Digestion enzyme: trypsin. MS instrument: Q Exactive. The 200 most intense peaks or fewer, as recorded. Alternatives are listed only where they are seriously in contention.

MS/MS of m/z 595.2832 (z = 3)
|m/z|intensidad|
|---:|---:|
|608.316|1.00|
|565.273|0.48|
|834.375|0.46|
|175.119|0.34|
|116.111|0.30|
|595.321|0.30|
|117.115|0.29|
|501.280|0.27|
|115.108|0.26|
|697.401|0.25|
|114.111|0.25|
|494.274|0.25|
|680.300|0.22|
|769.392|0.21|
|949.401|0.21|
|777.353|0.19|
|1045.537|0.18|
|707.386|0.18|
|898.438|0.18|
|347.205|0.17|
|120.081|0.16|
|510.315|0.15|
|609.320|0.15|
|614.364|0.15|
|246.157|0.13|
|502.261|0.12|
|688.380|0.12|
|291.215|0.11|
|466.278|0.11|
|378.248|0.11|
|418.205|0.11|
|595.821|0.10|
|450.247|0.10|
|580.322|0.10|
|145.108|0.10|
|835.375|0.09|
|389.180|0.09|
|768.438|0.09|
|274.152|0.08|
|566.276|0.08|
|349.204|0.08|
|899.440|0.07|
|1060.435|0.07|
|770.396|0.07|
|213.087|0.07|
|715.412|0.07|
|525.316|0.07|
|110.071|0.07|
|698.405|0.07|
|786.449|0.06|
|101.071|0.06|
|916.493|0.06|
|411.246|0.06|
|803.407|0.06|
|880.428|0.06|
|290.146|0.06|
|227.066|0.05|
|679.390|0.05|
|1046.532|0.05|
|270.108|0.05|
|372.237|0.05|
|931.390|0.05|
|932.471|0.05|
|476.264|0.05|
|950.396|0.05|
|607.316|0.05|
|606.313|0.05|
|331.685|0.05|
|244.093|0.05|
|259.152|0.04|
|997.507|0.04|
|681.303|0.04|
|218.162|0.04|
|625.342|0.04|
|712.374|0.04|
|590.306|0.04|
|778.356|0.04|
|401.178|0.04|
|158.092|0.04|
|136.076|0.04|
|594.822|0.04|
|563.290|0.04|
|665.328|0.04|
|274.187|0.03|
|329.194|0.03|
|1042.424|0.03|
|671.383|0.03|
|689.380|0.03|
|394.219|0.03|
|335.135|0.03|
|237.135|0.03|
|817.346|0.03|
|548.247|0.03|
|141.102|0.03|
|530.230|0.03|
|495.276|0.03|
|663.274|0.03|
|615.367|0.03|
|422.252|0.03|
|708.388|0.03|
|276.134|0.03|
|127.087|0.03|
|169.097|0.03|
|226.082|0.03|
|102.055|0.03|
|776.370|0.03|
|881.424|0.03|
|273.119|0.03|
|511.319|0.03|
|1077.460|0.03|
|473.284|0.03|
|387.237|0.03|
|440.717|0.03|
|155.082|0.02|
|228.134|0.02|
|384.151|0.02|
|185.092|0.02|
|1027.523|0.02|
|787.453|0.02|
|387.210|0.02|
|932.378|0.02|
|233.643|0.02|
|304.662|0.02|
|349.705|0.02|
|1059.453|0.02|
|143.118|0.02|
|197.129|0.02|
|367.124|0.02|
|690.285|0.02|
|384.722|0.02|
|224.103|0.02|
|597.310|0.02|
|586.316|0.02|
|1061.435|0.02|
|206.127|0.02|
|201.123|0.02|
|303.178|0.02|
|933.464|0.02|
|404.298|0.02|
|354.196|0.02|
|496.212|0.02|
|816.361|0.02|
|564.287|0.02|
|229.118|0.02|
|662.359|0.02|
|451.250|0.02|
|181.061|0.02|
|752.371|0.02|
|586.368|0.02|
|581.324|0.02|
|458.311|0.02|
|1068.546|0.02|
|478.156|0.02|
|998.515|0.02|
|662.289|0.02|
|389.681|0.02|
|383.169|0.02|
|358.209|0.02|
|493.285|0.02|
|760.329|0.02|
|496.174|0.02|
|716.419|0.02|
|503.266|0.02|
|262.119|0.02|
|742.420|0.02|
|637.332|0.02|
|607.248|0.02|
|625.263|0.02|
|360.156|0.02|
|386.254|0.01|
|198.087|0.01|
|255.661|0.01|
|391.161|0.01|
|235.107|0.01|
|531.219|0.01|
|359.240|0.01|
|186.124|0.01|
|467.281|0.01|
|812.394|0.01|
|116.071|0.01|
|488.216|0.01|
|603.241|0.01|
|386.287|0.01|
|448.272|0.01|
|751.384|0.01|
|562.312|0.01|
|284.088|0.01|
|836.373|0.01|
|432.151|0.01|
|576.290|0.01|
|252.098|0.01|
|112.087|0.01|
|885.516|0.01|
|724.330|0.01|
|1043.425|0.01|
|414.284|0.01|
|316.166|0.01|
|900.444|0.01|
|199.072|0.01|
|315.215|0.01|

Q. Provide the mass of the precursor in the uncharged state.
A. 1782.828 Da, which is the difference m/z − 1.00728 multiplied by 3.

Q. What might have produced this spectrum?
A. (+144.10)-TTFNVQDGPDFQDR
Confidence: 0.99
Alternatives: n/a

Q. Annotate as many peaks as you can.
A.
- 101.071: immonium Q
- 112.087: immonium R-17
- 114.111: reporter
- 115.108: reporter
- 116.111: reporter
- 117.115: reporter
- 120.081: immonium F
- 127.087: int GP-28
- 145.108: tag ion
- 155.082: int GP
- 158.092: y1-17
- 175.119: y1
- 185.092: int PD-28
- 213.087: int PD
- 218.162: a1
- 228.134: int VQ
- 244.093: int QD
- 246.157: b1
- 262.119: int FN
- 270.108: int DGP
- 273.119: y2-17
- 276.134: int FQ
- 290.146: y2
- 329.194: b2-18
- 347.205: b2
- 360.156: int PDF
- 389.180: y6^2
- 389.681: y6^2 iso1
- 391.161: int DFQ
- 401.178: y3-17
- 418.205: y3
- 466.278: a3
- 467.281: a3 iso1
- 476.264: b3-18
- 488.216: int PDFQ
- 494.274: b3
- 495.276: b3 iso1
- 530.230: y9-18^2
- 548.247: y4-17
- 565.273: y4
- 566.276: y4 iso1
- 580.322: a4
- 581.324: a4 iso1
- 590.306: b4-18
- 603.241: int PDFQD
- 608.316: b4
- 609.320: b4 iso1
- 662.289: y5-18
- 663.274: y5-17
- 679.390: a5
- 680.300: y5
- 681.303: y5 iso1
- 707.386: b5
- 708.388: b5 iso1
- 760.329: y6-17
- 777.353: y6
- 778.356: y6 iso1
- 816.361: y7-18
- 817.346: y7-17
- 834.375: y7
- 835.375: y7 iso1
- 836.373: y7 iso2
- 931.390: y8-18
- 932.378: y8-17
- 949.401: y8
- 950.396: y8 iso1
- 1059.453: y9-18
- 1060.435: y9-17
- 1061.435: y9-17 iso1
- 1077.460: y9

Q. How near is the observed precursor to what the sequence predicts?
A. The calculated m/z comes out at 595.2838, for an error of -1.0 ppm.

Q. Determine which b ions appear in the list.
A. b1, b2, b3, b4 and b5.

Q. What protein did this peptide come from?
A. Thioredoxin, mitochondrial (Txn2, P97493), residues 60 to 73.